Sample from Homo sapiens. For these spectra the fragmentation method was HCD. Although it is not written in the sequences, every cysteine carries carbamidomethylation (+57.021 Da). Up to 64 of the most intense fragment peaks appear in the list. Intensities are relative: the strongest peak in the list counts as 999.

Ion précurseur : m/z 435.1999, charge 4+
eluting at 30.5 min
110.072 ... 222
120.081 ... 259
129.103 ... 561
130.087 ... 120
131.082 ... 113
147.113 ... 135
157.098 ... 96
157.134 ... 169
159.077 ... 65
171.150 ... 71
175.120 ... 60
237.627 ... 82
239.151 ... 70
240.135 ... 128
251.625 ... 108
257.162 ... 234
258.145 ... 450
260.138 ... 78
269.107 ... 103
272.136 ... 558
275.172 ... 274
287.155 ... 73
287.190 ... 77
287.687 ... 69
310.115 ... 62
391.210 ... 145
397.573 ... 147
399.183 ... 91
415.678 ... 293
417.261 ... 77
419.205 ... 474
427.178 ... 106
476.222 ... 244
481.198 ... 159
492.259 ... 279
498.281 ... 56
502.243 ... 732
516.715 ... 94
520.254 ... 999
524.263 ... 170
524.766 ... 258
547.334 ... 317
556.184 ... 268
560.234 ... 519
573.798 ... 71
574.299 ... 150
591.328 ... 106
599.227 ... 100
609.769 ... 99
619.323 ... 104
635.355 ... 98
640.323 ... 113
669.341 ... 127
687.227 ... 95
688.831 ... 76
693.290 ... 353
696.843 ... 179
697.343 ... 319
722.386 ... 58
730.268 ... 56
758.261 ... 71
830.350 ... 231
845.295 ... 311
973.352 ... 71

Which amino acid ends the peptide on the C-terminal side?
Lysine, i.e. K.

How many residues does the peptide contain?
Peptide length = 15 residues.

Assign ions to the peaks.
imm. H (110.07); imm. F (120.08); y1-H2O (129.10); y1-NH3 (130.09); int SA-CO (131.08); y1 (147.11); int SA (159.08); b4-H2O++ (251.63); y2-H2O (257.16); y2-NH3 (258.15); int MH (269.11); b2 (272.14); y2 (275.17); int HGD (310.12); a3 (391.21); y7++ (415.68); b3 (419.21); int SAMH (427.18); y8++ (481.20); a4 (492.26); b4-H2O (502.24); y9++ (516.72); b4 (520.25); y10++ (560.23); a5 (591.33); y11++ (609.77); b5 (619.32); y6 (693.29); y7 (830.35)

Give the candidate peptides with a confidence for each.
RDFTVSAMHGDMDQK
Confidence in the match: 99%
Competing matches: nothing close

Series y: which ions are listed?
y1, y2, y6, y7, y8, y9, y10 and y11.

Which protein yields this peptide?
Eukaryotic initiation factor 4A-I (EIF4A1, P60842), residues 295 to 309.

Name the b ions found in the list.
b2, b3, b4 and b5.

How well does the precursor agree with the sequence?
Referenced to the computed m/z of 435.1975, the error is +5.4 ppm.